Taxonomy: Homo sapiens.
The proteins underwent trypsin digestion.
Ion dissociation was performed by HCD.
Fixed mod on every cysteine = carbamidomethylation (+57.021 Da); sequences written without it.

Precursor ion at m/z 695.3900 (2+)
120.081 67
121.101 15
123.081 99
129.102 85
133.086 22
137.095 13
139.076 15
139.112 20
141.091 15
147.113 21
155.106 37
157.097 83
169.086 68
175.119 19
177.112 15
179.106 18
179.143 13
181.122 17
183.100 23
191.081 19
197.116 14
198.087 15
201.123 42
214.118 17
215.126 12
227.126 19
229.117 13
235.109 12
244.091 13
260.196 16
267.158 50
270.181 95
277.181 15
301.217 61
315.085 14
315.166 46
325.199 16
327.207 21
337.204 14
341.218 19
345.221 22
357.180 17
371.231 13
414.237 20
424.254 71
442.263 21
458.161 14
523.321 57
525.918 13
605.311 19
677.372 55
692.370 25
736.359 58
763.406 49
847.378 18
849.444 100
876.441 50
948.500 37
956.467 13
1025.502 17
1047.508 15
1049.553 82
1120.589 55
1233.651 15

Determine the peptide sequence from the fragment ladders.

The precursor at m/z 695.3900 with charge 2+ has a neutral mass of 1388.765 Da.

y series, read from the C-terminus, starting from water plus a proton (19.018):
y1 147.113: +128.095 = K
y2 260.196: +113.083 = L/I
y(n) 605.311: +345.115 = a gap of unknown composition
y(n) 736.359: +131.048 = M
y(n) 849.444: +113.085 = L/I
y(n) 948.500: +99.056 = V
y(n) 1049.553: +101.053 = T
y(n) 1120.589: +71.036 = A
From the end of the y ladder to the whole peptide (MH+): 269.18 = a gap that may be L/I + R (this step gives no order)

Reading the b ions from the N-terminus, with a proton (1.007) as the start:
b(n) 157.097: +156.090 = a gap that may be R, or G + V (this step gives no order)
b(n) 270.181: +113.084 = L/I
b(n) 341.218: +71.037 = A
b(n) 442.263: +101.045 = T

Combined: [gap 156.090]LATVLM[gap 345.115]LK. These steps give only the mass of each gap. Read L as L or I.

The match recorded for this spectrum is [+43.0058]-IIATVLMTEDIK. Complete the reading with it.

The gap of 156.090 is [+43.0058]-I, calculated 156.090.
The gap of 345.115 is TED, calculated 345.117.
Total: 1388.759 Da calculated, 1388.765 Da from the precursor.

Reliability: high, 99%
Matched peaks:
129.10 a1
147.11 y1
157.10 b1
201.12 internal TV
229.12 internal DI
260.20 y2
270.18 b2
341.22 b3
424.25 b4-H2O
442.26 b4
523.32 b5-H2O
605.31 y5
736.36 y6
849.44 y7
948.50 y8
1049.55 y9
1120.59 y10
1233.65 y11